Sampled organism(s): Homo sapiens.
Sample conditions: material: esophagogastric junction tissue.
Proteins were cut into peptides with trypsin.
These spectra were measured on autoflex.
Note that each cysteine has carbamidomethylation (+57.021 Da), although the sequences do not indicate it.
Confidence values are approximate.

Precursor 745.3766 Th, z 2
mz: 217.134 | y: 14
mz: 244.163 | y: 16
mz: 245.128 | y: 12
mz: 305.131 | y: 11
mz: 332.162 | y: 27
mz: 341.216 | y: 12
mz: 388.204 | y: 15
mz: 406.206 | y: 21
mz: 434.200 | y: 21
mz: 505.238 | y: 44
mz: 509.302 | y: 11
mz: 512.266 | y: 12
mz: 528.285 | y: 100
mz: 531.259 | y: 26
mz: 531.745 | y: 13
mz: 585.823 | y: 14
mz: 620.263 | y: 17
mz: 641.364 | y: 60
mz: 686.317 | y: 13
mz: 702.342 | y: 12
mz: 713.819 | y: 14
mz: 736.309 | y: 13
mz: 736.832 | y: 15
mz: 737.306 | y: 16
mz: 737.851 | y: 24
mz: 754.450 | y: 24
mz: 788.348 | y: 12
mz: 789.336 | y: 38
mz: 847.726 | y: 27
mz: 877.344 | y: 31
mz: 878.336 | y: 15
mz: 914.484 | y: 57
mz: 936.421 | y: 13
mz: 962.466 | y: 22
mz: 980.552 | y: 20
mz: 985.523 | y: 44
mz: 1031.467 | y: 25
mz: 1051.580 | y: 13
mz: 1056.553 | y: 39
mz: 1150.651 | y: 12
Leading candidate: AAAGYAACLLPGAGAR (confidence 90%)
Molecular formula: C64H104N20O19S; Monoisotopic mass: 1488.7507 Da; Precursor mass error: -8.1 ppm; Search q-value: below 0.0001; Protein's organism: Homo sapiens; Order not shown by the fragments: A1-Y5, P11-R16
Annotation:
y6	528.29
y7	641.36
y8	754.45
y9	914.48
y10	985.52
y11	1056.55
b5	434.20
b6	505.24
b8	736.31
b10	962.47
a5	406.21